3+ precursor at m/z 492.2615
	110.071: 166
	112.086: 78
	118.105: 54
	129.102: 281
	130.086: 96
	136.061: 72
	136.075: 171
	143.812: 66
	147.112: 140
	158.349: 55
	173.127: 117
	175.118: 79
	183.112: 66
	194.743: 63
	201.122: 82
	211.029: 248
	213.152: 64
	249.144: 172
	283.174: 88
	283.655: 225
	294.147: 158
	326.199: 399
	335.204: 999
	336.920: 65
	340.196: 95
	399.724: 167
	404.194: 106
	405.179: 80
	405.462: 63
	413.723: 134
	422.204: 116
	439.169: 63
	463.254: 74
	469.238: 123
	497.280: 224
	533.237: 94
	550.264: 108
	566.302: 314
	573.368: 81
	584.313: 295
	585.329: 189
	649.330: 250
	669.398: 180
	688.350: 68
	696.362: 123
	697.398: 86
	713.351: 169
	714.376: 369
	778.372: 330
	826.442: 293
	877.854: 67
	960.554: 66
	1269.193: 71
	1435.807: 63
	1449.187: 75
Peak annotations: 147.112 [y1] | 294.147 [y2] | 422.204 [y3] | 550.264 [y4] | 649.330 [y5] | 778.372 [y6] | 497.280 [b4] | 249.144 [b4++] | 584.313 [b5] | 697.398 [b6] | 826.442 [b7] | 413.723 [b7++] | 463.254 [b8++] | 129.102 [y1-H2O] | 130.086 [y1-NH3] | 404.194 [y3-H2O] | 405.179 [y3-NH3] | 533.237 [y4-NH3] | 585.329 [y5-CH4SO] | 714.376 [y6-CH4SO] | 566.302 [b5-H2O] | 283.655 [b5-H2O++] | 340.196 [b6-H2O++] | 669.398 [a6] | 112.086 [Imm-R-NH3]
Best hit: RKPDSIEVQQM[+15.9949]K (near certain)
Modifications: oxidation on M11 | Chemical formula: C61H107N19O21S | Calculated monoisotopic mass: 1473.7610 Da | Error: +1.2 ppm | Explained intensity: 53% | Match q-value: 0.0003 | Order taken from the database: R1-D4

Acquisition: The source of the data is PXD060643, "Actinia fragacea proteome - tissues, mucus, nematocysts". Material from Actinia fragacea was analysed. The peptides result from digestion with trypsin. Acquisition was done on Q Exactive HF.